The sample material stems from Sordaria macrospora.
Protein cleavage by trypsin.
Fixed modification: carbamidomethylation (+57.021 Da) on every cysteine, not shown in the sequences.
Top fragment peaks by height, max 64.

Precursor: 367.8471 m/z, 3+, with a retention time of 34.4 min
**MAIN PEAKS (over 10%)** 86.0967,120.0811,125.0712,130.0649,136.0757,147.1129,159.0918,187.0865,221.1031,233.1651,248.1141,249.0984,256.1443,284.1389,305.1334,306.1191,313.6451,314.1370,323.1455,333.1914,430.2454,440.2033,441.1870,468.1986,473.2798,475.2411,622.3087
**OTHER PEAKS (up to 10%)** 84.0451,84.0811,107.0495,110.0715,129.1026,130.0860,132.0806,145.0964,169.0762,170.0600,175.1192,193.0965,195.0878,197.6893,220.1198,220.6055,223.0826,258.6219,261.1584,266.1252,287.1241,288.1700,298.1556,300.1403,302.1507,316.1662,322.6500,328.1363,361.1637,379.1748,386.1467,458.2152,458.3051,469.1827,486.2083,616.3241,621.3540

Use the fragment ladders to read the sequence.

With m/z 367.8471 and charge 3+, the precursor has a neutral mass of 1100.519 Da.

From the C-terminus, the y series, with water plus one proton (19.018) as its origin:
y1 147.1129: +128.0951 = K
y2 333.1914: +186.0785 = W
y3 430.2454: +97.0540 = P
y4 616.3241: +186.0787 = W
Last y -> MH+ (whole peptide): 485.20 = residues not identified by this step

The b series is read from the N-terminus and starts from a proton (1.007):
b2 266.1252: +265.1179 = a gap consistent with H + Q
b3 323.1455: +57.0203 = G
b4 486.2083: +163.0628 = Y

Result: [gap 265.1179]GYWPWK, incomplete where a mass is shown.

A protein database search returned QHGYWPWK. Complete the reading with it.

QH weighs 265.117, for the gap of 265.1179.
Peptide mass: 1100.519 Da (calculated).

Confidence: firm, 99%
Interpreted peaks: immonium Q-NH3 84.05, immonium K-NH3 84.08, immonium H 110.07, y1-H2O 129.10, y1-NH3 130.09, immonium Y 136.08, y1 147.11, immonium W 159.09, int(HG) 195.09, b2-H2O 248.11, b2-NH3 249.10, int(WP-CO) 256.14, b2 266.13, int(WP) 284.14, b3-H2O 305.13, b3-NH3 306.12, y2-NH3 316.17, b3 323.15, b5-NH3²⁺ 328.14, y2 333.19, y3 430.25, a4 458.22, b4-H2O 468.20, b4-NH3 469.18, b4 486.21, y4 616.32